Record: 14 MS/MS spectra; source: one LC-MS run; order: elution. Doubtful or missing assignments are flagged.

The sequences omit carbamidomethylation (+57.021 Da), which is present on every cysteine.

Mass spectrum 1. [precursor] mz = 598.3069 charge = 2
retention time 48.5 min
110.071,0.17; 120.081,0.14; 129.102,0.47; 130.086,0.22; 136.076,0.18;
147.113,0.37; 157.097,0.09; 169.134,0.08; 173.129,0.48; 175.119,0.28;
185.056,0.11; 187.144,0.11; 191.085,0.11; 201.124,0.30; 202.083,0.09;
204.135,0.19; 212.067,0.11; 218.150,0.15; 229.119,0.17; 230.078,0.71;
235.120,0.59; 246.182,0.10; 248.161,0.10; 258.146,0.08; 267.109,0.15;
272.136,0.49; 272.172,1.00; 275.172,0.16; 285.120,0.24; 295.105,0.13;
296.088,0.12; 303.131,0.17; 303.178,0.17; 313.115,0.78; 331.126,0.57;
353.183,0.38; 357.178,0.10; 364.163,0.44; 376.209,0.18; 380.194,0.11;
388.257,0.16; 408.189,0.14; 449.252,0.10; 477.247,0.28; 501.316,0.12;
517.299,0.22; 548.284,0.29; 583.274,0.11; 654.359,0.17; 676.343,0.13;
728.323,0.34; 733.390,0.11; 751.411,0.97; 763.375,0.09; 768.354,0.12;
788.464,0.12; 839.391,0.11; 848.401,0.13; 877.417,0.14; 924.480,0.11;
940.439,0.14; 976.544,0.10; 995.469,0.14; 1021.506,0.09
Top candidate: RN(+0.98)GFSLSNTAK
Certainty: 40%
Alternative assignments: other, 60%
Fragment assignments:
Imm-F: 120.081
y1-18: 129.102
y1-17: 130.086
y1: 147.113
y2-17: 201.124
y2: 218.150
b2: 272.136
b6: 676.343
b7: 763.375
b8: 877.417
y9: 924.480
y10-18: 1021.506

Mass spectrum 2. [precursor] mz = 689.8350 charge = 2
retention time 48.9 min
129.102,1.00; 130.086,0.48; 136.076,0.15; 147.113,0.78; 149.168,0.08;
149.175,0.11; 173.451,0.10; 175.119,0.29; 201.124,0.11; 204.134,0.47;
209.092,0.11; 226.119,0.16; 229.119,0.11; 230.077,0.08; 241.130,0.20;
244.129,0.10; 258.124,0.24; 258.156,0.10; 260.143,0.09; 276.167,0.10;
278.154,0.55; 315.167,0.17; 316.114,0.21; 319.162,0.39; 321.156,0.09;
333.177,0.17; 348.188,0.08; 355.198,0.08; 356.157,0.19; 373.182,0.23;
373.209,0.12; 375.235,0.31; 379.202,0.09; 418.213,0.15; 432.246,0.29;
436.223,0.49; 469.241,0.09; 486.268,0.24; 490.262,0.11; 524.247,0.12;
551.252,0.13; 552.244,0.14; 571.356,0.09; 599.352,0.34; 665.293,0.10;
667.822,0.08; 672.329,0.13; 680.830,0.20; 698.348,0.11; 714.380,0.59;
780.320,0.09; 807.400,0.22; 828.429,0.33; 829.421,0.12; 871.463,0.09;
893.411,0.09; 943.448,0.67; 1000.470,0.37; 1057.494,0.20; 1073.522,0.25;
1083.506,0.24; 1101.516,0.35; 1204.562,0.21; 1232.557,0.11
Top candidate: TRDILN(+0.98)NDGTMK
Certainty: 98%
Alternative assignments: none
Explained intensity: 64%; Taxon: Fusobacterium nucleatum
Fragment assignments:
y1-18: 129.102
y1-17: 130.086
y1: 147.113
internal-DI-28: 201.124
internal-DI: 229.119
internal-N(+0.98)N: 230.077
b2-17: 241.130
b2: 258.156
y2-18: 260.143
y2: 278.154
b3-17: 356.157
b3: 373.182
y3: 379.202
y4-18: 418.213
y4: 436.223
b4-17: 469.241
b4: 486.268
y5: 551.252
a5: 571.356
b5: 599.352
y6: 665.293
prec-18^2: 680.830
b6: 714.380
y7: 780.320
b7: 828.429
y8: 893.411
b8: 943.448
b9: 1000.470
a10: 1073.522
b10-18: 1083.506
b10: 1101.516
a11: 1204.562
b11: 1232.557

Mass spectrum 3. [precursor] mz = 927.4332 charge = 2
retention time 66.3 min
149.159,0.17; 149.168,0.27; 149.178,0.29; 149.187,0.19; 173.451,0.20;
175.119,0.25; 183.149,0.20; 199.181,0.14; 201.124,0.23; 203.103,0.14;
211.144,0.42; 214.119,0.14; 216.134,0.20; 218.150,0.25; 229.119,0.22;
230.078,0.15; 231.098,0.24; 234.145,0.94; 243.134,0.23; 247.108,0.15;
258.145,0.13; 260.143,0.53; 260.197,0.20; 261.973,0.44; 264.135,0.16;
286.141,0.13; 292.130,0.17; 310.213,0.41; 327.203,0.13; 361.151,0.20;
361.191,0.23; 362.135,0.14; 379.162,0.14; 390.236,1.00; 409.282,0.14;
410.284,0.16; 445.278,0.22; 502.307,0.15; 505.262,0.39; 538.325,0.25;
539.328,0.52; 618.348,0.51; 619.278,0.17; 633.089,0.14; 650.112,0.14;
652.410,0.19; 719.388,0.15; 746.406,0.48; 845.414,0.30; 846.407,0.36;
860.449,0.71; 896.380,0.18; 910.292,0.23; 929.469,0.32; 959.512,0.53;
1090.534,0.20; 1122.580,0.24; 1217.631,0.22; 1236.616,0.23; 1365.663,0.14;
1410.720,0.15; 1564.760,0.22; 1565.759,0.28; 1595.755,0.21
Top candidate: IN(+0.98)GGGNSYMIGNDNNIAK selected as M+1
Certainty: 50%
Alternative assignments: other, 50%
Fragment assignments:
a2: 201.124
y2: 218.150
b2: 229.119
a3: 258.145
b3: 286.141
y4: 445.278
y8: 845.414

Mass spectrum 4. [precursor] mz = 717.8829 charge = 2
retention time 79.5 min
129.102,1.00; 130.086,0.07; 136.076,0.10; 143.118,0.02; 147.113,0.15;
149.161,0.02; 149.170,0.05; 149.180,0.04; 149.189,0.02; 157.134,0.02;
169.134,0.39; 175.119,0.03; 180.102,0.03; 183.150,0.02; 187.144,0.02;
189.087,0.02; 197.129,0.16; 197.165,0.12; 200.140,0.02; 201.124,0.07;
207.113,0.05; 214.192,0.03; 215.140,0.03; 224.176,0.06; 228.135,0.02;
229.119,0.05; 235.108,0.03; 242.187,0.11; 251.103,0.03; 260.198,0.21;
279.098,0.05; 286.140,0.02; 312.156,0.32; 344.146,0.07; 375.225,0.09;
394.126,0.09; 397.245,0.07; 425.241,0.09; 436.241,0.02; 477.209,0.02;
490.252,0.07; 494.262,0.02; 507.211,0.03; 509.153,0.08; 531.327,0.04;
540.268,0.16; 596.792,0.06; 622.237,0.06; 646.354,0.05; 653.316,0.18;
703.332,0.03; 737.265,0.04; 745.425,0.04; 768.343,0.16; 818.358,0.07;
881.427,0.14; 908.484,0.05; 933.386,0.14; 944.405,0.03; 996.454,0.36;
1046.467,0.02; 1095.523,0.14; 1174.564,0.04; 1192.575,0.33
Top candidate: KIPVDIDYDDLK selected as M+1
Certainty: 99%
Alternative assignments: none
Explained intensity: 67%; Taxon: Fusobacterium nucleatum
Fragment assignments:
y1-18: 129.102
y1-17: 130.086
Imm-Y: 136.076
y1: 147.113
a2: 214.192
b2-18: 224.176
b2: 242.187
y2: 260.198
internal-PVD: 312.156
internal-DID: 344.146
y3: 375.225
internal-DYD: 394.126
internal-IPVD: 425.241
y4: 490.252
internal-DIDY: 507.211
internal-DYDD: 509.153
internal-PVDID: 540.268
y10^2: 596.792
y5: 653.316
internal-PVDIDY: 703.332
y6: 768.343
y7: 881.427
y8: 996.454
y9: 1095.523
b10: 1174.564
y10: 1192.575

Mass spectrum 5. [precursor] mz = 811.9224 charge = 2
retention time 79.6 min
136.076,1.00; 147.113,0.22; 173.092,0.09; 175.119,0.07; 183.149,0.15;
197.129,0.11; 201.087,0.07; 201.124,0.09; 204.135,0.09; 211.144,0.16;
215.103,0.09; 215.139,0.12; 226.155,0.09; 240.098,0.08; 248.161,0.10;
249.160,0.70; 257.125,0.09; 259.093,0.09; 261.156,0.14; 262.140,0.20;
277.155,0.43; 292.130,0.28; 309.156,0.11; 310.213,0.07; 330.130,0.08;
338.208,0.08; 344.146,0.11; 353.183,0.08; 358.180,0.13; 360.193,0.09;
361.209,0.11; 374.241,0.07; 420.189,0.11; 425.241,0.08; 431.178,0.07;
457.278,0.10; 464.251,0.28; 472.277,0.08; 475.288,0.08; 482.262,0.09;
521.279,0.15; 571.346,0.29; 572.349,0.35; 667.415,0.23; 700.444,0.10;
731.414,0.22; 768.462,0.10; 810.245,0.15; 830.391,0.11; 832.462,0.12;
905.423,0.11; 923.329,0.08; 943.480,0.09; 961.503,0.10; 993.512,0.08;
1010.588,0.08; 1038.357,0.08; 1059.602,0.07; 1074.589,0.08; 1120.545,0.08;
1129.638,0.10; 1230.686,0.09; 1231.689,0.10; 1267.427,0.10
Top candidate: AGYQQLETPIM(+15.99)LNK selected as M+1
Certainty: 99%
Alternative assignments: none
Explained intensity: 33%; Taxon: Fusobacterium nucleatum
Fragment assignments:
Imm-Y: 136.076
y1: 147.113
y2: 261.156
b3: 292.130
internal-PIM(+15.99): 358.180
y3: 374.241
b4: 420.189
y4-64: 457.278
y4: 521.279
y6-64: 667.415
y6: 731.414
y7-64: 768.462
y7: 832.462
y8: 961.503
y9-64: 1010.588
y9: 1074.589

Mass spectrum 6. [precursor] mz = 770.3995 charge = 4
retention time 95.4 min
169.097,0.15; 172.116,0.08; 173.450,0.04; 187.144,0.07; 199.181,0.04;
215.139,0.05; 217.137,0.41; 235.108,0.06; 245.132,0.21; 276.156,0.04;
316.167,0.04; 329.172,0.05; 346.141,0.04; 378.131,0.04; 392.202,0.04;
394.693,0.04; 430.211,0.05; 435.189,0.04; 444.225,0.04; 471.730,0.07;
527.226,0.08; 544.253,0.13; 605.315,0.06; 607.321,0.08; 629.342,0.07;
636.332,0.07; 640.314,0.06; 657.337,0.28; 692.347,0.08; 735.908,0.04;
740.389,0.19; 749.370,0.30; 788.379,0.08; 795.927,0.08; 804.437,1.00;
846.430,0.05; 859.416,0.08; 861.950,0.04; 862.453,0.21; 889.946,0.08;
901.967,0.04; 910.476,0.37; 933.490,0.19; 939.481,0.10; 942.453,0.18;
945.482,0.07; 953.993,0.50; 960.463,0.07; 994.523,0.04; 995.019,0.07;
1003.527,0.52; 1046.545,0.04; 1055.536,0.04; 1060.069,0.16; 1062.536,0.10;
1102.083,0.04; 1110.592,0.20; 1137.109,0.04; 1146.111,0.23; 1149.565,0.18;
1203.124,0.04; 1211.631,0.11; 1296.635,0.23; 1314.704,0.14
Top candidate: PAFGGNLMATIVSPDHRPQMATVRPGVMK
Certainty: 99%
Alternative assignments: none
Explained intensity: 71%; Taxon: Fusobacterium nucleatum
Fragment assignments:
b2: 169.097
internal-TI-28: 187.144
internal-TI: 215.139
internal-LM-28: 217.137
internal-LM: 245.132
b3: 316.167
b5: 430.211
b6-17: 527.226
b6: 544.253
y16^3: 607.321
a7: 629.342
y17^3: 636.332
b7-17: 640.314
b7: 657.337
y13^2: 735.908
b8: 788.379
y14-17^2: 795.927
y14^2: 804.437
b9: 859.416
y15^2: 861.950
y16-17^2: 901.967
y16^2: 910.476
b10-18: 942.453
y17-17^2: 945.482
y17^2: 953.993
b10: 960.463
y28^3: 994.523
y18-17^2: 995.019
y18^2: 1003.527
b11-18: 1055.536
y19^2: 1060.069
y20-17^2: 1102.083
y20^2: 1110.592
y21-18^2: 1137.109
y21^2: 1146.111
y22-17^2: 1203.124
y22^2: 1211.631
y12: 1314.704

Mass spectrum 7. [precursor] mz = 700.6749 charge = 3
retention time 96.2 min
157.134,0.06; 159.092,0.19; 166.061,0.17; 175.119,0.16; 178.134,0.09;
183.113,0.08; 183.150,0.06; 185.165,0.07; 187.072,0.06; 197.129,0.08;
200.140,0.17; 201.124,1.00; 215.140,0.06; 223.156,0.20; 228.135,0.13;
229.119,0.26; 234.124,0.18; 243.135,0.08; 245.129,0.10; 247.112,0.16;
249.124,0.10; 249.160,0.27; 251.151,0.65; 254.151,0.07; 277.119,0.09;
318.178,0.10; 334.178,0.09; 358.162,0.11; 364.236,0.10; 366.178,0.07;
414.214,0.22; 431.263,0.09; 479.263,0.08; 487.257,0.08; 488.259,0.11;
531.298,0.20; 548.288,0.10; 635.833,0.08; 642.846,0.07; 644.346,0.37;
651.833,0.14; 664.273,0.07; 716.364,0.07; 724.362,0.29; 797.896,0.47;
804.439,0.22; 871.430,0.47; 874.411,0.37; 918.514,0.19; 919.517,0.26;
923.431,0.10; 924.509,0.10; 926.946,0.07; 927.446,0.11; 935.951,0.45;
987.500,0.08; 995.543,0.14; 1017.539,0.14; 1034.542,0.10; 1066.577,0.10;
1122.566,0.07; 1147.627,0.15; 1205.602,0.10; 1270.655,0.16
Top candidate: DIEFFCPETRPYLQGAR selected as M+1
Certainty: 99%
Alternative assignments: none
Explained intensity: 46%; Taxon: Fusobacterium nucleatum
Fragment assignments:
y1: 175.119
a2: 201.124
internal-IE-28: 215.140
b2: 229.119
internal-IE: 243.135
internal-EF-28: 249.124
internal-EF: 277.119
b3: 358.162
y4-17: 414.214
y9^2: 531.298
y11-17^2: 635.833
y11^2: 644.346
y12^2: 724.362
y13^2: 797.896
y7: 804.439
y14^2: 871.430
y15-18^2: 926.946
y15-18^2 isotope: 927.446
y15^2: 935.951
y11-17: 1270.655

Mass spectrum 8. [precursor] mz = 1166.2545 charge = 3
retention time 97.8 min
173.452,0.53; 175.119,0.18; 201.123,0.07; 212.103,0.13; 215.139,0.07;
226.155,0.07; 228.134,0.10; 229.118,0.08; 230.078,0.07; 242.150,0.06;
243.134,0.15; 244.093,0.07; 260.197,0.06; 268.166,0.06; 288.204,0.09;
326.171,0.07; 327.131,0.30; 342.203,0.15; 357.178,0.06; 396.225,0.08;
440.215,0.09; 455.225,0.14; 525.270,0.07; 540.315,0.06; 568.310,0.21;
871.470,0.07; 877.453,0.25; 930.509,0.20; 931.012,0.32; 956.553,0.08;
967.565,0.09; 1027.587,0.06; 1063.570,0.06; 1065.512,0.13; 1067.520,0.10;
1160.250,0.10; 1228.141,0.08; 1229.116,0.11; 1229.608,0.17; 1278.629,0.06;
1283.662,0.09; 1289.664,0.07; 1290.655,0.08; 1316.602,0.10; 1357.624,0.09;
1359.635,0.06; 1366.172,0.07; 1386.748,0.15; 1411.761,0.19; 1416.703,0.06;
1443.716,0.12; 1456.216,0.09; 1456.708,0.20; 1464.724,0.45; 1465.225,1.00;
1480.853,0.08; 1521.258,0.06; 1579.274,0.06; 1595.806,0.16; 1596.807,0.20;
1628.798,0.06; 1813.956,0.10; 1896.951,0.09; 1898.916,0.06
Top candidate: KPNDIPTSSVGMYMDTSGINYTRPINNIGALR selected as M+1
Certainty: 90%
Alternative assignments: none
Explained intensity: 49%; Taxon: Fusobacterium nucleatum
Fragment assignments:
y1: 175.119
b2: 226.155
internal-IGA: 242.150
y2: 288.204
internal-DIP: 326.171
internal-PND: 327.131
internal-PNDI: 440.215
b4: 455.225
a5: 540.315
b5: 568.310
y16-17^2: 871.470
y17^2: 930.509
y17^2 isotope: 931.012
y9: 967.565
prec-17^3: 1160.250
y22^2: 1229.116
y22^2 isotope: 1229.608
y23^2: 1278.629
y27-17^2: 1456.216
y27-17^2 isotope: 1456.708
y27^2: 1464.724
y27^2 isotope: 1465.225
y28^2: 1521.258

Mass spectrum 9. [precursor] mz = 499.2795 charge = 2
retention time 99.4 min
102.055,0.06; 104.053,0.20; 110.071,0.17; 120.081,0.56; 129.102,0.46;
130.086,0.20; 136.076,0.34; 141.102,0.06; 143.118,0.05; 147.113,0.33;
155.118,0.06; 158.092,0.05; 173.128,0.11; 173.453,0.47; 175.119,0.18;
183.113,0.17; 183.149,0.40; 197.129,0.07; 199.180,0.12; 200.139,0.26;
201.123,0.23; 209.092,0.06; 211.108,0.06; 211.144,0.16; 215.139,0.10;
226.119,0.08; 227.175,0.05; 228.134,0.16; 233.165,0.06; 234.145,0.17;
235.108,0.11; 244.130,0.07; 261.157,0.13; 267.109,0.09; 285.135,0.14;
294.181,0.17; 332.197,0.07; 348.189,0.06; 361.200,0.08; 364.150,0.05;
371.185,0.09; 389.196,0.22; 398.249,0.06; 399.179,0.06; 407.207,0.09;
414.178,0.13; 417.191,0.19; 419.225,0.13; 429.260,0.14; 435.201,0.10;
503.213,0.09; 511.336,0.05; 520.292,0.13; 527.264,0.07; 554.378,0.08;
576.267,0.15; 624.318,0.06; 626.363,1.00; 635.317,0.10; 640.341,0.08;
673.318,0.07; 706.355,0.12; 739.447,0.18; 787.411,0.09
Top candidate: PLFHELNK
Certainty: 80%
Alternative assignments: other, 20%
Fragment assignments:
Imm-E: 102.055
Imm-H: 110.071
Imm-F: 120.081
y1-18: 129.102
y1-17: 130.086
y1: 147.113
a2: 183.149
b2: 211.144
y2-17: 244.130
y2: 261.157
internal-FHE: 414.178
internal-LFHE: 527.264
b5: 624.318
y5: 640.341
y6: 787.411

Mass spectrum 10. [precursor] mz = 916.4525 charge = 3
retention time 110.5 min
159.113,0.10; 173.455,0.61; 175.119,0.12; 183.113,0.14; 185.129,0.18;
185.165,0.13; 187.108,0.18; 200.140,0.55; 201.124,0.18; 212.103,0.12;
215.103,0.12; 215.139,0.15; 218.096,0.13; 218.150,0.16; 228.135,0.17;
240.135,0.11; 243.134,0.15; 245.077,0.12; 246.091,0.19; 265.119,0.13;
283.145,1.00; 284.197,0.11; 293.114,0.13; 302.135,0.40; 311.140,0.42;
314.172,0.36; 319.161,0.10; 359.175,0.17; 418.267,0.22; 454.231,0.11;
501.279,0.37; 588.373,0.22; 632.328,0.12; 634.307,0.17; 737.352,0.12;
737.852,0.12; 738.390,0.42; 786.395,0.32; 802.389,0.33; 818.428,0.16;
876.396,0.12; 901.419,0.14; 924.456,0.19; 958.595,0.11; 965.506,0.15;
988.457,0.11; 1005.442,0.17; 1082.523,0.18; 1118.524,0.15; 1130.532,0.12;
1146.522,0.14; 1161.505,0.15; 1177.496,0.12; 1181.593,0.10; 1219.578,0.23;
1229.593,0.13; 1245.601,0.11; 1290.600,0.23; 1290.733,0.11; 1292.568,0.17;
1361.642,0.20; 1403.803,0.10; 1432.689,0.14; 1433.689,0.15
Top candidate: YFYENTPEYHITCAGSLLGISLAK
Certainty: 90%
Alternative assignments: none
Explained intensity: 25%; Taxon: Fusobacterium nucleatum
Fragment assignments:
y2-18: 200.140
y2-17: 201.124
y2: 218.150
a2: 283.145
internal-LLG: 284.197
b2: 311.140
y4: 418.267
y6: 588.373
y10: 958.595
y18^2: 965.506
y14: 1403.803

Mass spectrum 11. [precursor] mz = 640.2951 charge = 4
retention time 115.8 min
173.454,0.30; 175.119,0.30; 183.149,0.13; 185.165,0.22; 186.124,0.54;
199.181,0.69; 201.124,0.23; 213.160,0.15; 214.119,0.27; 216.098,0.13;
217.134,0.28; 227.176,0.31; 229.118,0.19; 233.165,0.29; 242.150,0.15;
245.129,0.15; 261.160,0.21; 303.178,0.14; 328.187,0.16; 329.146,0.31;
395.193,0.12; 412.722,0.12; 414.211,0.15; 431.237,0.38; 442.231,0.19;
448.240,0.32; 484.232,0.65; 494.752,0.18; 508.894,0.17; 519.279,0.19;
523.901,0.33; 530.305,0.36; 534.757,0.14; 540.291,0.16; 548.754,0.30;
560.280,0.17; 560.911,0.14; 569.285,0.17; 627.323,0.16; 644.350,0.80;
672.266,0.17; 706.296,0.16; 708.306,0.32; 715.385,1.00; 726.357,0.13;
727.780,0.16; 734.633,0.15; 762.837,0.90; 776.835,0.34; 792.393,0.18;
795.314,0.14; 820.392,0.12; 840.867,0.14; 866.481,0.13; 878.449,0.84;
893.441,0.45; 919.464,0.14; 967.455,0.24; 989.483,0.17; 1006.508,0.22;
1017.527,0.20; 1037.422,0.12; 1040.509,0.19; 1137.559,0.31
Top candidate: ILLQQAFDEMMGHQYANVQQR, carrying a calcium ion in place of two protons (+37.947 Da) at an undetermined site
Certainty: 90%
Alternative assignments: none
Taxon: Fusobacterium nucleatum
Fragment assignments:
y1: 175.119
a2: 199.181
b2: 227.176
y2: 303.178
y3-17: 414.211
y3: 431.237
y4: 530.305
y5-17: 627.323
y5: 644.350
y6: 715.385
b13^2: 776.835
b14^2: 840.867
y7: 878.449
b8: 967.455
y8-17: 989.483
y8: 1006.508
y17-17^2: 1037.422

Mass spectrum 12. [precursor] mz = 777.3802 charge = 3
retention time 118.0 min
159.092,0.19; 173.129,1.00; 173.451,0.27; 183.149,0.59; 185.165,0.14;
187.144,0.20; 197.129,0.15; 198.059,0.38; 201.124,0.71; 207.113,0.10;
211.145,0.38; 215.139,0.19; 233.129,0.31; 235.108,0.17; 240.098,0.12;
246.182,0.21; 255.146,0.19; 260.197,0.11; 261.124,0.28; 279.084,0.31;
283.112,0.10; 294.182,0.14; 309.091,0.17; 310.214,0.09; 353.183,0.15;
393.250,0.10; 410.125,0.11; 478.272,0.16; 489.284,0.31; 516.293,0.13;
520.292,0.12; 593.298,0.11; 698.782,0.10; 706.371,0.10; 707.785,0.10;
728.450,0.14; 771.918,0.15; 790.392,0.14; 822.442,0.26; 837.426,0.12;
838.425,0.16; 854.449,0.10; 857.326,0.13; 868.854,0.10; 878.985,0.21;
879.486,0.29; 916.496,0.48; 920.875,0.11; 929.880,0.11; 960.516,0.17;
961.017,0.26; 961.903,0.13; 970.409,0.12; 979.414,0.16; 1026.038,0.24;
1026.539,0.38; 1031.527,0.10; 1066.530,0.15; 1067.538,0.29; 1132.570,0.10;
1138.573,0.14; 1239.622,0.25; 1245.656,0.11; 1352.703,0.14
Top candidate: MM(+15.99)MYLTGMQNIRDVIPFPR selected as M+1
Certainty: 50%
Alternative assignments: M(+15.99)MMYLTGMQNIRDVIPFPR selected as M+1, 40%
The peaks do not settle the modification site.
Taxon: Fusobacterium nucleatum
Fragment assignments (top candidate):
y2-17: 255.146
b2: 279.084
b3: 410.125
y4: 516.293
y6: 728.450
y13^2: 771.918
y14^2: 822.442
y15^2: 878.985
y15^2 isotope: 879.486
y16^2: 960.516
y16^2 isotope: 961.017
y17^2: 1026.038
y17^2 isotope: 1026.539

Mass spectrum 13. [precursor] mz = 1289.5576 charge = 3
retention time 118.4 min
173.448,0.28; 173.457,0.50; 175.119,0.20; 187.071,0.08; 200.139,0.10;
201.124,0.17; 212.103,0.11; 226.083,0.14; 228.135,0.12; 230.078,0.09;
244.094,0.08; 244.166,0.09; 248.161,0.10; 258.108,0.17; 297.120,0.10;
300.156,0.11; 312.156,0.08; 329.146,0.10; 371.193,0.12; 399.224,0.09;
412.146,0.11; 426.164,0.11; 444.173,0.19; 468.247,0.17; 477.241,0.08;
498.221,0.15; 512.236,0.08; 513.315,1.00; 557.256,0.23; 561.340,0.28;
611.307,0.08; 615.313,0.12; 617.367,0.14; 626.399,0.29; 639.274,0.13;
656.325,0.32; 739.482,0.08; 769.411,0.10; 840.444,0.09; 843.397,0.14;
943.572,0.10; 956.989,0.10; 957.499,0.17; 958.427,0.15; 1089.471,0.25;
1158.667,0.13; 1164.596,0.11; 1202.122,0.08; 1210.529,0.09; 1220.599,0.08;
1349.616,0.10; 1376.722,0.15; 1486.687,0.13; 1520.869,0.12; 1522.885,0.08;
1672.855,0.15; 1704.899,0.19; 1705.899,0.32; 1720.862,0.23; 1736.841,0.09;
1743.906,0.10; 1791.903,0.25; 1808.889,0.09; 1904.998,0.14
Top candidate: ENADNIEAVIHMGACSATTETDADFLMDNNFGYTK selected as M+1
Certainty: 60%
Alternative assignments: other, 40%
Fragment assignments:
b2-18: 226.083
b2: 244.094
y2: 248.161
b3-18: 297.120
b4-18: 412.146
y4: 468.247
y5: 615.313
b6-18: 639.274
y7: 843.397
y8: 958.427
y9: 1089.471
y11: 1349.616

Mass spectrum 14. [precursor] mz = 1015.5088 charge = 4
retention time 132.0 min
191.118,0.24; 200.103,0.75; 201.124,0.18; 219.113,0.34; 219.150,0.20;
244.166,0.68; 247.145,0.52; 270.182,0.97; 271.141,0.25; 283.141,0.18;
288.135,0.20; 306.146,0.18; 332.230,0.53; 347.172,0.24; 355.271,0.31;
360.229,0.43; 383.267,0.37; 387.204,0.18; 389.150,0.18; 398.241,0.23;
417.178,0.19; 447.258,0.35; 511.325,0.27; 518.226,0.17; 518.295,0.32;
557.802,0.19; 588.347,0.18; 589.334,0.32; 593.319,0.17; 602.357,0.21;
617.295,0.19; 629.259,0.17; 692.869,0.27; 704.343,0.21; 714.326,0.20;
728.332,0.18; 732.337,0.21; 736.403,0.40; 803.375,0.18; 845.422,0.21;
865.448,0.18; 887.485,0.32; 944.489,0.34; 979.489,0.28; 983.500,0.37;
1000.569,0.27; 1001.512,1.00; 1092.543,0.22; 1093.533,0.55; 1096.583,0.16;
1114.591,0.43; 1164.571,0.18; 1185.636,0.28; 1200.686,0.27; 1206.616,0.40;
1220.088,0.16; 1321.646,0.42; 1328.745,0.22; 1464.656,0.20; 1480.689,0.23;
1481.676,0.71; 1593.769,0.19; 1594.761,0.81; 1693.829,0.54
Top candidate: VGIIGAGTM(+15.99)GAGIAQAFAQTEGFTVVLCDINNEFAAN(+0.98)GKK selected as M+1
Certainty: 90%
Alternative assignments: none
Explained intensity: 67%; Taxon: Fusobacterium nucleatum
Fragment assignments:
internal-AF-28: 191.118
internal-AQ: 200.103
internal-TV: 201.124
internal-AF: 219.113
b3: 270.182
internal-AQA: 271.141
internal-GFT-18: 288.135
internal-GFT: 306.146
y3: 332.230
internal-QAF: 347.172
a4: 355.271
b4: 383.267
internal-LCD: 389.150
y4: 447.258
b6: 511.325
y5: 518.295
y6: 589.334
y13-18^2: 732.337
y7: 736.403
y8: 865.448
b11: 944.489
y9: 979.489
b12-18: 983.500
b12: 1001.512
y10: 1093.533
b13-18: 1096.583
b13: 1114.591
y21^2: 1164.571
b14: 1185.636
y11: 1206.616
y22-17^2: 1220.088
y12: 1321.646
y13-17: 1464.656
y13: 1481.676
y14: 1594.761
y15: 1693.829

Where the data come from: Biological source: Fusobacterium nucleatum subsp. nucleatum ATCC 23726. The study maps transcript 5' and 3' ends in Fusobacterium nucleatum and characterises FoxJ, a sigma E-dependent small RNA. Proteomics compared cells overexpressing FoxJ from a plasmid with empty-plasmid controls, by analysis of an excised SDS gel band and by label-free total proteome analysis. Sample conditions: strain: ATCC 23726; material: cells; genome: NZ_CP028109.1. The digest was prepared with trypsin. Which instrument and fragmentation? Orbitrap Fusion and HCD.